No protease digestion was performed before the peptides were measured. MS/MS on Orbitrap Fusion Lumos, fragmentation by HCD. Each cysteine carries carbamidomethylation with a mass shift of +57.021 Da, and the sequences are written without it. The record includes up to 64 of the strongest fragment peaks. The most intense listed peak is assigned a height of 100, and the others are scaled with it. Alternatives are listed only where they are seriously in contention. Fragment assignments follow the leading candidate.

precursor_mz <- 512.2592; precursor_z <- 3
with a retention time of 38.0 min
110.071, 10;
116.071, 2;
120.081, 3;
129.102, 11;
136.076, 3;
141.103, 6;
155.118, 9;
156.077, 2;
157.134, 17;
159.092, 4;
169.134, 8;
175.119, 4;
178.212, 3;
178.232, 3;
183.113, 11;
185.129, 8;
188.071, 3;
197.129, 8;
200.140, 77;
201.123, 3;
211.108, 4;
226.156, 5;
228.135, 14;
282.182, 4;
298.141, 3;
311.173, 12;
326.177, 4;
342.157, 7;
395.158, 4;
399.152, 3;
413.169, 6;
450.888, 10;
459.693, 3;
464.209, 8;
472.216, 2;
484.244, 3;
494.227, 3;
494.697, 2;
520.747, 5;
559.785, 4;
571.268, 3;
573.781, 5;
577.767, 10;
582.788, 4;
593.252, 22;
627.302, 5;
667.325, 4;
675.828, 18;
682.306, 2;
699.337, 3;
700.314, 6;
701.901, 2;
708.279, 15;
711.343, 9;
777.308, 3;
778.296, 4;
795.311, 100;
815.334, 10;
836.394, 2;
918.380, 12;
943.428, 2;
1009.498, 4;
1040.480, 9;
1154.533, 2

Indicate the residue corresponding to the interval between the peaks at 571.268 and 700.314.
Delta = 129.046; match: glutamate (E) (residue mass 129.043).

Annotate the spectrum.
110.071 (imm. H), 157.134 (a2), 159.092 (imm. W), 185.129 (b2), 282.182 (b3), 311.173 (int PVN), 342.157 (y2), 450.888 (y11(3+)), 472.216 (y7(2+)), 520.747 (y8(2+)), 571.268 (y4), 577.767 (y9(2+)), 627.302 (y10(2+)), 667.325 (y11-NH3(2+)), 675.828 (y11(2+)), 682.306 (y5-H2O), 699.337 (int PKDETQ), 700.314 (y5), 711.343 (y12(2+)), 815.334 (y6), 943.428 (y7), 1040.480 (y8), 1154.533 (y9)

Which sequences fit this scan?
LAPVNPKDETQHW
Match confidence: 99%